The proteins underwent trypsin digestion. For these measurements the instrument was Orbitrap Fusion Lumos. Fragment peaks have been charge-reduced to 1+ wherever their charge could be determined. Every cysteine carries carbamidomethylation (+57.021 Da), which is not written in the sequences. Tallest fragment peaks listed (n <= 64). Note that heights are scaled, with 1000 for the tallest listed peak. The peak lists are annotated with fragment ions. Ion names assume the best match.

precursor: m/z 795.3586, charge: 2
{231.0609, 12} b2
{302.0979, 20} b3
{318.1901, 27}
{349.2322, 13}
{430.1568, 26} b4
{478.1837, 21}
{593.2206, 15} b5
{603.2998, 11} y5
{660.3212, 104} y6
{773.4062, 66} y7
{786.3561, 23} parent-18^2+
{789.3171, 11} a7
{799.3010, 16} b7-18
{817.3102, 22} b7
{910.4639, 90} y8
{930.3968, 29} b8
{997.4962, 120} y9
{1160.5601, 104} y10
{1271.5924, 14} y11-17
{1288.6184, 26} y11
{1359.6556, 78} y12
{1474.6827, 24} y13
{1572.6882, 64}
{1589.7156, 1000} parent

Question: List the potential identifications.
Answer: DDAQYSHLGGNWAR
Assignment confidence: high

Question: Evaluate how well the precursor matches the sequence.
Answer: theoretical_mz=795.3582; error=+0.5 ppm.

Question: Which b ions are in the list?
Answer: b2, b3, b4, b5, b7 and b8.

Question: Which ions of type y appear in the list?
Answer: y5, y6, y7, y8, y9, y10, y11, y12 and y13.